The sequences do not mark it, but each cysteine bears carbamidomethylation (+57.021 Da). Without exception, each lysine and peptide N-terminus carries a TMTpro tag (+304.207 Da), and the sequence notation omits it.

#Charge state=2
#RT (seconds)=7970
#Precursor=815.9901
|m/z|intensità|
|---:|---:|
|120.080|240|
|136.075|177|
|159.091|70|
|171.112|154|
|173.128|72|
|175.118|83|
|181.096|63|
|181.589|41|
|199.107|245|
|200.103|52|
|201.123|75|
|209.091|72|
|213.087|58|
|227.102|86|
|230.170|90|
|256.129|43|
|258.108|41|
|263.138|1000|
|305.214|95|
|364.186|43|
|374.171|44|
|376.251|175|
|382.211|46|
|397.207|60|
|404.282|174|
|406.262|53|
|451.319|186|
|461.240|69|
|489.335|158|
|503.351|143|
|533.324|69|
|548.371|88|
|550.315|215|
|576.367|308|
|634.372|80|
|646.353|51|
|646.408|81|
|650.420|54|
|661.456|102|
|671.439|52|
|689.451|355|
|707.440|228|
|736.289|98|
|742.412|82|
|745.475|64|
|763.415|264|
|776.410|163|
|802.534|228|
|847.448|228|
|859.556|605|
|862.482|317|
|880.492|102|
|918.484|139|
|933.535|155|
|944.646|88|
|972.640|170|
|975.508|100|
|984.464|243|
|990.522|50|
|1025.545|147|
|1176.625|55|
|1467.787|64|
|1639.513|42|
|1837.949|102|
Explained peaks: [(263.138, "y2"), (364.186, "y3"), (461.240, "y4"), (376.251, "b1"), (489.335, "b2"), (576.367, "b3"), (689.451, "b4"), (802.534, "b5"), (859.556, "b6"), (972.640, "b7"), (671.439, "b4-H2O"), (548.371, "a3"), (661.456, "a4"), (944.646, "a7"), (397.207, "int(PTPT)"), (120.080, "immonium F"), (305.214, "whole tag")]
Sequences that fit:
- ALSLLGLPTPTPF 99%
Modified residues: only the fixed ones
Error: -0.6 ppm
Explained intensity: 42%
Bonds covered: 10 of 12
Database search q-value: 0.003
Protein: Membrane-bound acylglycerophosphatidylinositol O-acyltransferase MBOAT7 (Mboat7, Q8CHK3)
Taxon: Mus musculus
Precursor neutral mass: 1629.966 Da
Cleavage: one end was not made by the enzyme
Residues whose order the peaks leave open: P8-T9, P12-F13

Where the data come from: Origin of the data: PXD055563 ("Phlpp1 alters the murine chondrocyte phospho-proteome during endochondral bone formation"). Sample from Mus musculus. Sample details: material: chondrocytes; extract: total protein (unenriched); fraction: 04. Proteolytic enzyme: trypsin. Source instrument: Orbitrap Fusion Lumos.